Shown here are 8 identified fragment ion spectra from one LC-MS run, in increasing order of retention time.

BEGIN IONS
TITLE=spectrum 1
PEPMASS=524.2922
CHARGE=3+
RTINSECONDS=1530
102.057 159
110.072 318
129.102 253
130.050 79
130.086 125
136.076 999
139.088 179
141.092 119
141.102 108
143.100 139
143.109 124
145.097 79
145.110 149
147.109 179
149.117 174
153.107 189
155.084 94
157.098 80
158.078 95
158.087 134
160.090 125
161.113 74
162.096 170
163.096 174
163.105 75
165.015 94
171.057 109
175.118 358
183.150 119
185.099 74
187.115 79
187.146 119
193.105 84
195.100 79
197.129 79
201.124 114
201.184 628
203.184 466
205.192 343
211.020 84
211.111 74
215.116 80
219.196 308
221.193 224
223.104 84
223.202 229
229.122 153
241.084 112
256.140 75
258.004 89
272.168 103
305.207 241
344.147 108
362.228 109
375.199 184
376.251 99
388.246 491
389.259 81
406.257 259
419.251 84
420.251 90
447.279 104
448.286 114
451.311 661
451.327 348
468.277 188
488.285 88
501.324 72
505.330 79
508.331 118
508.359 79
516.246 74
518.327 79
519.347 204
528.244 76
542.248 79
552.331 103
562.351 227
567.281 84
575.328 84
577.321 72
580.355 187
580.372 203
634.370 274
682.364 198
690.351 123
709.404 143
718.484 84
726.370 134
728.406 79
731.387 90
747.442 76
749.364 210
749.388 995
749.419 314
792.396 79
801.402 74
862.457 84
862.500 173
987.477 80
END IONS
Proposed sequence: [iTRAQ8plex]-TIDDLEEK[iTRAQ8plex], 90%
Theoretical neutral mass: 1569.8711 Da | Precursor mass error: -10.4 ppm | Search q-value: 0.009
Assignments: 406.257 is b1 | 451.311 is y1 | 501.324 is b2-H2O | 519.347 is b2 | 562.351 is y2-H2O | 580.355 is y2 | 634.370 is b3 | 709.404 is y3 | 731.387 is b4-H2O | 749.388 is b4

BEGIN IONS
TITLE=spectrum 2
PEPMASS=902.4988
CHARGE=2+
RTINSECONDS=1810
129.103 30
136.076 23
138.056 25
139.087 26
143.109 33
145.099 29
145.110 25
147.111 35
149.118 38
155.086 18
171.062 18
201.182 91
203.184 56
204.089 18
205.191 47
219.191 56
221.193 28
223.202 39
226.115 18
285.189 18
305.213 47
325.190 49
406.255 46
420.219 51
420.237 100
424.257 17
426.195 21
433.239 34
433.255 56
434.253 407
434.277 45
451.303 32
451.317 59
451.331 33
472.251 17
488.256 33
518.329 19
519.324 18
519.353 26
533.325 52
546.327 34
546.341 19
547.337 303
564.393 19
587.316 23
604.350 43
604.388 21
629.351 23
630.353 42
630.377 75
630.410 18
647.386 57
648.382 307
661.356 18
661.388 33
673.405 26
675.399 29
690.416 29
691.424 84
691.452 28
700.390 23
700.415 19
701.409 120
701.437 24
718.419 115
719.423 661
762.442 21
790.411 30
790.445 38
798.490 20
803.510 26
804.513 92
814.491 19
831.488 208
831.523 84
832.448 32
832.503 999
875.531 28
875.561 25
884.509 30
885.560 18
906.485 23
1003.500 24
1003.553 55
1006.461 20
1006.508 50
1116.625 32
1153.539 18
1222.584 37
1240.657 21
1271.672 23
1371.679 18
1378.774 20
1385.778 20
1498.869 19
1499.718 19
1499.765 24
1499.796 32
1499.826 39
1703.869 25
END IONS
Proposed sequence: [iTRAQ8plex]-DLQESEFSIK[iTRAQ8plex], 90%
Theoretical neutral mass: 1802.9876 Da | Precursor mass error: -2.5 ppm | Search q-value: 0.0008
Assignments: 305.213 is tag ion | 420.237 is b1 | 451.317 is y1 | 533.325 is b2 | 564.393 is y2 | 661.388 is b3 | 790.411 is b4 | 798.490 is y4 | 1006.508 is b6 | 1153.539 is b7 | 1222.584 is b8-H2O | 1271.672 is y8

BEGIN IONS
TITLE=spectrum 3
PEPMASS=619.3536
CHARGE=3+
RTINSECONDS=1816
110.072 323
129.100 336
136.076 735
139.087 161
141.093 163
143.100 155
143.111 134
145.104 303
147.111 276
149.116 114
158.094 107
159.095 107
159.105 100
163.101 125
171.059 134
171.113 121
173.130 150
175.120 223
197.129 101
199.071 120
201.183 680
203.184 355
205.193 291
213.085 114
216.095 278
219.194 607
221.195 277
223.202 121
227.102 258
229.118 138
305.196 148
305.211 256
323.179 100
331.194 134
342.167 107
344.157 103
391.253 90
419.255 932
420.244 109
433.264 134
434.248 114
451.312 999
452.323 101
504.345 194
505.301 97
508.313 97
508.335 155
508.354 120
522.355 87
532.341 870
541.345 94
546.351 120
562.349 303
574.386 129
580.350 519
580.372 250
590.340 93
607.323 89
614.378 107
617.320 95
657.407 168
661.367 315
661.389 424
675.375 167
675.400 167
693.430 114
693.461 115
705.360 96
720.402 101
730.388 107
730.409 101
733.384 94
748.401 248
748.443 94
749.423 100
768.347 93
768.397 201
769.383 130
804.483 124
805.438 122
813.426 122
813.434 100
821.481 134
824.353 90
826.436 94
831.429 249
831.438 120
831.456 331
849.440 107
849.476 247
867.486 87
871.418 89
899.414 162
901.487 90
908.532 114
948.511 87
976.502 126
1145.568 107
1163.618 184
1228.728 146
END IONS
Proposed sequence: [iTRAQ8plex]-NLESTVSQIEK[iTRAQ8plex], 99%
Theoretical neutral mass: 1855.0512 Da | Precursor mass error: -6.6 ppm | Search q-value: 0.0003
Assignments: 305.211 is tag ion | 391.253 is a1 | 419.255 is b1 | 451.312 is y1 | 504.345 is a2 | 532.341 is b2 | 562.349 is y2-H2O | 580.350 is y2 | 661.389 is b3 | 730.409 is b4-H2O | 748.401 is b4 | 804.483 is y4-NH3 | 831.456 is b5-H2O | 849.476 is b5 | 908.532 is y5 | 1163.618 is b8

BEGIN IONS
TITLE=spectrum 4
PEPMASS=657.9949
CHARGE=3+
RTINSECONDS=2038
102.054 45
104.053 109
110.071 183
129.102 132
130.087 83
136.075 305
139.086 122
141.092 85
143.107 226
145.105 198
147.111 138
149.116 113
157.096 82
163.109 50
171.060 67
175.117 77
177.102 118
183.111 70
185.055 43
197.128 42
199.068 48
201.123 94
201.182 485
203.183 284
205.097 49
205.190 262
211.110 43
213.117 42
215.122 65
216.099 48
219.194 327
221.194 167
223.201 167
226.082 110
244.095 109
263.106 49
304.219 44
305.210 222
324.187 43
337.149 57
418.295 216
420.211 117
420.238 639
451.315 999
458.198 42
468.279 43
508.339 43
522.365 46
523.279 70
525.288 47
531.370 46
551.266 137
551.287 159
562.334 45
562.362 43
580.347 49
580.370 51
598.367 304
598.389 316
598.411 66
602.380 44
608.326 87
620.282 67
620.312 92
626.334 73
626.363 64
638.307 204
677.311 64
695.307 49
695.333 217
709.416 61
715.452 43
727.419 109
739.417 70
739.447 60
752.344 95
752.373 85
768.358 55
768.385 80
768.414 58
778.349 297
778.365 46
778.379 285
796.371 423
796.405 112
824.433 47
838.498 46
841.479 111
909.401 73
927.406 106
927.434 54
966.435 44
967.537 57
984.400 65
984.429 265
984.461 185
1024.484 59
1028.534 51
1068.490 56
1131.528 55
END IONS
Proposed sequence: [iTRAQ8plex]-DMSGTMGFNEFK[iTRAQ8plex], 99%
Theoretical neutral mass: 1970.9691 Da | Precursor mass error: -3.2 ppm | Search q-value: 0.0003
Assignments: 102.054 is immonium E | 104.053 is immonium M | 305.210 is tag ion | 420.238 is b1 | 451.315 is y1 | 523.279 is y6^2 | 551.287 is b2 | 580.370 is y2-H2O | 598.389 is y2 | 620.312 is b3-H2O | 638.307 is b3 | 677.311 is b4-H2O | 695.333 is b4 | 709.416 is y3-H2O | 727.419 is y3 | 768.358 is y11-NH3^2 | 768.385 is a5 | 778.365 is b5-H2O | 796.371 is b5 | 824.433 is y4-NH3 | 841.479 is y4 | 909.401 is b6-H2O | 927.434 is b6 | 966.435 is b7-H2O | 984.429 is b7 | 1028.534 is y6-NH3 | 1131.528 is b8

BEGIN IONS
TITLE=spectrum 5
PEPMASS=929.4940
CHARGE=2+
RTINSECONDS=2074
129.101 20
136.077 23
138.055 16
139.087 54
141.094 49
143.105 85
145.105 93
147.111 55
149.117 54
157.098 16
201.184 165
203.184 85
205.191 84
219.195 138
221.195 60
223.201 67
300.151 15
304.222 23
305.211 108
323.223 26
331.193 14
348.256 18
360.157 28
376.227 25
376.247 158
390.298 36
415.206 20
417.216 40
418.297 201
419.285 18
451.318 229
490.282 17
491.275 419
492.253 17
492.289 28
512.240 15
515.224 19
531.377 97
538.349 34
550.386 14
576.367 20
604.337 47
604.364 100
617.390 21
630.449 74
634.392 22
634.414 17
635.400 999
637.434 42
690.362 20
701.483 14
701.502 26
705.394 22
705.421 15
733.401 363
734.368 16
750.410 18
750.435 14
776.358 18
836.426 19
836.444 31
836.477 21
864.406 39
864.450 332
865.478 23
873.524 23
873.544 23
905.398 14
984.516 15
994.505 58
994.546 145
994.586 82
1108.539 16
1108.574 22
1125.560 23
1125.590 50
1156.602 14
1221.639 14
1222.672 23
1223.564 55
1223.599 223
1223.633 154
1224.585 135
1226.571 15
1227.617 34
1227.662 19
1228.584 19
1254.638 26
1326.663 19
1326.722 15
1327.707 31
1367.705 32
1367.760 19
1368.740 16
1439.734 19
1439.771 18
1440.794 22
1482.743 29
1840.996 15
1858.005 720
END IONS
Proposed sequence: [iTRAQ8plex]-ADIEMPFDPSK[iTRAQ8plex], 99%
Theoretical neutral mass: 1856.9804 Da | Precursor mass error: -3.7 ppm | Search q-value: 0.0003
Assignments: 305.211 is tag ion | 348.256 is a1 | 360.157 is int. PFD | 376.247 is b1 | 451.318 is y1 | 491.275 is b2 | 538.349 is y2 | 576.367 is a3 | 604.364 is b3 | 617.390 is y3-H2O | 635.400 is y3 | 733.401 is b4 | 750.435 is y4 | 836.444 is a5 | 864.450 is b5 | 994.546 is y6 | 1108.574 is b7 | 1125.590 is y7 | 1223.599 is b8 | 1254.638 is y8 | 1367.705 is y9 | 1482.743 is y10

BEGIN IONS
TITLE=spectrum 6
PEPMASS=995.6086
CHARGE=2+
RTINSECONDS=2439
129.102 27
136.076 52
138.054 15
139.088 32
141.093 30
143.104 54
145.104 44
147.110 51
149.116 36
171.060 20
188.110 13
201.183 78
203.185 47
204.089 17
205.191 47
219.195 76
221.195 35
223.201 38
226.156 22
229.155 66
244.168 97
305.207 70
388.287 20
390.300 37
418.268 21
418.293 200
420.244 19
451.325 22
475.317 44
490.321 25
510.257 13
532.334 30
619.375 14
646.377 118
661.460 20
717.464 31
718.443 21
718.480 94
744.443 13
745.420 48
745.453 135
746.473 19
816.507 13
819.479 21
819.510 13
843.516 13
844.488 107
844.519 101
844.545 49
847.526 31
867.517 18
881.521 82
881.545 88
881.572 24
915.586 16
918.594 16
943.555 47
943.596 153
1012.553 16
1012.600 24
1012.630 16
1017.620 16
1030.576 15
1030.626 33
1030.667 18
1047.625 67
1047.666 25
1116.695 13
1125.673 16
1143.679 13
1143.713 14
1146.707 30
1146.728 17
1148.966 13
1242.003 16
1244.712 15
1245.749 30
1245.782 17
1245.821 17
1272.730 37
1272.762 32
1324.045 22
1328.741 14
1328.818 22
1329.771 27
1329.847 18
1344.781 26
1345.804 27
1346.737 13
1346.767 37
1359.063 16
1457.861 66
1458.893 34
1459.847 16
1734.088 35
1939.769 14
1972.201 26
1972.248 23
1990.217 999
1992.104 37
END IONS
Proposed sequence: [iTRAQ8plex]-LGGNVVVSLEGK[iTRAQ8plex]PL, 99%
Theoretical neutral mass: 1989.2084 Da | Precursor mass error: -2.9 ppm | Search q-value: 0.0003
Assignments: 229.155 is y2 | 390.300 is a1 | 418.293 is b1 | 475.317 is b2 | 532.334 is b3 | 619.375 is int. EGK[iTRAQ8plex] | 646.377 is b4 | 661.460 is y3 | 717.464 is a5 | 718.480 is y4 | 745.453 is b5 | 844.519 is b6 | 847.526 is y5 | 881.545 is b12^2 | 943.596 is b7 | 1012.600 is b8-H2O | 1030.626 is b8 | 1047.625 is y7 | 1125.673 is b9-H2O | 1143.713 is b9 | 1146.707 is y8 | 1245.782 is y9 | 1272.762 is b10 | 1329.771 is b11 | 1458.893 is y11 | 1990.217 is parent

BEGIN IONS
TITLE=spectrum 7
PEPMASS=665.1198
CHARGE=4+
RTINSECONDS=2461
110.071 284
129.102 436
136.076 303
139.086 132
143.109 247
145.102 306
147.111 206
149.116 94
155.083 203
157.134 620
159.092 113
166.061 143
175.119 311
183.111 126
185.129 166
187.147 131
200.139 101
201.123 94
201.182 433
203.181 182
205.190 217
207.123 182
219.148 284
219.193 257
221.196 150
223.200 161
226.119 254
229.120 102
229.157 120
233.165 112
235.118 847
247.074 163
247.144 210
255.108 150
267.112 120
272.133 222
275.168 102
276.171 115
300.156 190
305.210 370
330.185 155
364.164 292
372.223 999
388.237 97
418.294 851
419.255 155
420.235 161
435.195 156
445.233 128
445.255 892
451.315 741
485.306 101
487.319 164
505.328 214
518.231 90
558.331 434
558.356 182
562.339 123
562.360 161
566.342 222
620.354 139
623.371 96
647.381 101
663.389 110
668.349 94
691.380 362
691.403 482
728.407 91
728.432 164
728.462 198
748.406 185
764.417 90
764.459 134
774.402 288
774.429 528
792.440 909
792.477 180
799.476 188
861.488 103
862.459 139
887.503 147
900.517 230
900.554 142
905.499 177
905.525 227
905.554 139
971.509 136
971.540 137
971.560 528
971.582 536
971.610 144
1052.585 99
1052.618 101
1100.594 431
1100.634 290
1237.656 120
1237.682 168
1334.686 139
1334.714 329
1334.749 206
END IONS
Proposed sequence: [iTRAQ8plex]-ISGETIFVTAPHEATAGIIGVNR, 99%
Theoretical neutral mass: 2656.4491 Da | Precursor mass error: +0.4 ppm | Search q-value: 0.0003
Assignments: 110.071 is immonium H | 175.119 is y1 | 272.133 is y2-NH3 | 305.210 is tag ion | 364.164 is int. PHE | 388.237 is y3 | 418.294 is b1 | 435.195 is int. APHE | 445.255 is y4 | 487.319 is b2-H2O | 505.328 is b2 | 558.331 is y5 | 562.360 is b3 | 691.403 is b4 | 728.432 is y7 | 774.429 is b5-H2O | 792.440 is b5 | 799.476 is y8 | 887.503 is b6-H2O | 900.517 is y9 | 905.525 is b6 | 971.560 is y10 | 1052.585 is b7 | 1100.594 is y11 | 1237.656 is y12 | 1334.714 is y13

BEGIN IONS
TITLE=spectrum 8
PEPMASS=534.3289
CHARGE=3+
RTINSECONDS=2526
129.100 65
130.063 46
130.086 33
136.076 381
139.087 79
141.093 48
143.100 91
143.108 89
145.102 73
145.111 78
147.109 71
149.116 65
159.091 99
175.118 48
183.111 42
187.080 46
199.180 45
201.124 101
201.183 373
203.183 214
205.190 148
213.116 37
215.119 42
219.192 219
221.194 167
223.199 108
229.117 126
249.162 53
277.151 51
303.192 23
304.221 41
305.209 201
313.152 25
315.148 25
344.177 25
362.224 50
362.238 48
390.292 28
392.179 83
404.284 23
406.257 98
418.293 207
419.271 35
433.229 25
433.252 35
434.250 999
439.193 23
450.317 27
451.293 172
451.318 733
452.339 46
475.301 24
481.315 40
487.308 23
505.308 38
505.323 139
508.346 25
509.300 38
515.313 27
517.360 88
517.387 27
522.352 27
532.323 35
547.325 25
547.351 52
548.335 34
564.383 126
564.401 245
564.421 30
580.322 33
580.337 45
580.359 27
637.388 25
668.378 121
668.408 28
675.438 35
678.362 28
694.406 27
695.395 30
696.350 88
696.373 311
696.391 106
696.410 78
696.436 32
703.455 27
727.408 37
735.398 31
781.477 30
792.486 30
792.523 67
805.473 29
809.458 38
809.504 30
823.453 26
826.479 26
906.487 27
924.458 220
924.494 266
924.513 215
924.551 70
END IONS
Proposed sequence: [iTRAQ8plex]-EVYLDLLK[iTRAQ8plex], 99%
Theoretical neutral mass: 1599.9697 Da | Precursor mass error: -3.0 ppm | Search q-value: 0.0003
Assignments: 136.076 is immonium Y | 392.179 is int. YLD | 406.257 is a1 | 434.250 is b1 | 451.318 is y1 | 505.323 is a2 | 515.313 is b2-H2O | 564.401 is y2 | 696.391 is b3 | 781.477 is a4 | 792.523 is y4 | 809.458 is b4 | 906.487 is b5-H2O | 924.494 is b5

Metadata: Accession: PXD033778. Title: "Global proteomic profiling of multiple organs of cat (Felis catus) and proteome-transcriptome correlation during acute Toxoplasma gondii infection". The analysed material came from Felis catus. Experimental condition: time: 7 days post-infection. The peptides come from proteins digested with trypsin. Spectra from TripleTOF 5600.